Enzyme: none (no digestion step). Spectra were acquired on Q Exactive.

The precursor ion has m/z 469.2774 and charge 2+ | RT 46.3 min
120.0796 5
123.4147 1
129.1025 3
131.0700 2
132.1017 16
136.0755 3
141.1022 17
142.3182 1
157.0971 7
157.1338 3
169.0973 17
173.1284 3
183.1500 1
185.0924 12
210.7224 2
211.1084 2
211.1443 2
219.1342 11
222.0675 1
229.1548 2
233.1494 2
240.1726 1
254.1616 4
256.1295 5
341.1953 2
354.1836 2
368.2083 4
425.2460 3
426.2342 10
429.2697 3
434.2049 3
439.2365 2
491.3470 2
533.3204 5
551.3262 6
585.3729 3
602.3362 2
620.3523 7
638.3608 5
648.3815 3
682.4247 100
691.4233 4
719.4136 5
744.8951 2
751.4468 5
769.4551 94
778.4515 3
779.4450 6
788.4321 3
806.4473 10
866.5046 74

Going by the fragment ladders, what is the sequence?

Precursor m/z = 469.2774, charge = 2+, neutral mass = 936.540 Da.

y ions read from the C-terminal end; the starting point is water plus a proton (19.018):
y1 132.1017: +113.0839 = L/I
y2 219.1342: +87.0325 = S
y4 429.2697: +210.1355 = a gap consistent with L/I + P
y5 585.3729: +156.1032 = R
y6 682.4247: +97.0518 = P
y7 769.4551: +87.0304 = S
y8 866.5046: +97.0495 = P
Last y -> MH+ (whole peptide): 71.04 = A

Reading from the N-terminal end, the b series starts at a proton (1.007):
b2 169.0973: +168.0900 = a gap consistent with A + P
b3 256.1295: +87.0322 = S
b? 719.4136: +463.2841 = an unassigned stretch
b? 806.4473: +87.0337 = S
Last b -> MH+ - H2O (whole peptide): 113.09 = L/I

The steps fix APSPR[210.1355]SL, where a mass stands for residues that they leave open. Each L may be isoleucine.

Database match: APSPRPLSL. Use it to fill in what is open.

210.1355: PL, 210.137 by calculation
Whole peptide: calculated 936.539 Da, measured 936.540.

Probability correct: 0.99
Peak annotations: 132.1017 (y1) | 219.1342 (y2) | 429.2697 (y4) | 585.3729 (y5) | 682.4247 (y6) | 769.4551 (y7) | 866.5046 (y8) | 169.0973 (b2) | 256.1295 (b3) | 719.4136 (b7) | 806.4473 (b8) | 751.4468 (y7-18) | 425.2460 (y8-17^2+) | 788.4321 (b8-18) | 141.1022 (a2) | 691.4233 (a7) | 778.4515 (a8) | 157.0971 (PS-28 internal) | 183.1500 (PL-28 internal) | 185.0924 (PS internal) | 211.1443 (PL internal) | 254.1616 (PR internal) | 341.1953 (SPR internal) | 551.3262 (PRPLS internal) | 648.3815 (PSPRPL internal)